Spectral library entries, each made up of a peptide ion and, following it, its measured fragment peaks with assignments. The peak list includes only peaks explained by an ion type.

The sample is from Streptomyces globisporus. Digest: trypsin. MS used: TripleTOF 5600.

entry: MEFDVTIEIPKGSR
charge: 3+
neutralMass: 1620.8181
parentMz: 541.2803
mz: [72.078,104.051,120.078,175.118,233.098,261.092,500.796,544.326,681.374,745.896,786.449,899.528,1000.570]
intensity: [29,57,31,29,84,49,28,48,100,39,59,41,28]
assignment: ["imm. V","imm. M","imm. F","y1","a2","b2","y9^2+","y5","y12^2+","y13^2+","y7","y8","y9"]
ID confidence: 0.99